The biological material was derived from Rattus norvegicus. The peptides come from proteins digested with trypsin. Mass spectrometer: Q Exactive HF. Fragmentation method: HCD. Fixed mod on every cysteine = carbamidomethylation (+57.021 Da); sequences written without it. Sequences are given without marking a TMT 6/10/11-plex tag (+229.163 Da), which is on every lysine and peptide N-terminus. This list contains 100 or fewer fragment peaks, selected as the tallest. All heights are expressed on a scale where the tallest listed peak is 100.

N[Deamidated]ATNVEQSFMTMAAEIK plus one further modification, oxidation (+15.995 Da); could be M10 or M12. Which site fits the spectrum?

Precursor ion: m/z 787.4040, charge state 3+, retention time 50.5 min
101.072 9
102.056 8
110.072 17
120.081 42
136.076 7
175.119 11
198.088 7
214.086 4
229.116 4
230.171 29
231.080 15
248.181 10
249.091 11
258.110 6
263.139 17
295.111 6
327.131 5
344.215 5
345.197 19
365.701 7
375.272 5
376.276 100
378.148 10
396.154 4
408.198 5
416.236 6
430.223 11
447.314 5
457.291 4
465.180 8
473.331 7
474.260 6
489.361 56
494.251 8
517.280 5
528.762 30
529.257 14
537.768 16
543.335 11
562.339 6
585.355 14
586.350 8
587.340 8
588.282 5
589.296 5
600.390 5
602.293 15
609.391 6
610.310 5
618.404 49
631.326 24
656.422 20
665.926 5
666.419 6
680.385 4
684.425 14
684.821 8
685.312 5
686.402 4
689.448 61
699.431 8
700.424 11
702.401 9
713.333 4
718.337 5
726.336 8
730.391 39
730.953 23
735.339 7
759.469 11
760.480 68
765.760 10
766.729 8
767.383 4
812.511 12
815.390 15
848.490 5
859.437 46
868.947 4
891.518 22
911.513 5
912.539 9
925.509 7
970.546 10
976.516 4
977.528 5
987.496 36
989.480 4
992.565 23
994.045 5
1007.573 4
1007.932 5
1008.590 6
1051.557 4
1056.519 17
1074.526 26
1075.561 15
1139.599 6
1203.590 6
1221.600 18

A modification at M10 accounts for y6 at 891.518 and y7 at 992.565, whereas one at M12 does not. The site turns out to be M10: N[Deamidated]ATNVEQSFM[Oxidation]TMAAEIK.

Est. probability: 99%
Fragment assignments: imm. Q = 101.072, imm. E = 102.056, imm. F = 120.081, int VE = 229.116, intact tag = 230.171, int M[Oxidation]T-H2O = 231.080, int M[Oxidation]T = 249.091, int EQ = 258.110, int FM[Oxidation] = 295.111, b1 = 345.197, y1 = 376.276, b2 = 416.236, y2 = 489.361, b3 = 517.280, y3-H2O = 600.390, y3 = 618.404, b4 = 631.326, a5 = 702.401, b5 = 730.391, y5 = 760.480, b6 = 859.437, y6 = 891.518, b7 = 987.496, y7 = 992.565, b8-H2O = 1056.519, b8 = 1074.526, y8 = 1139.599, b9-H2O = 1203.590, b9 = 1221.600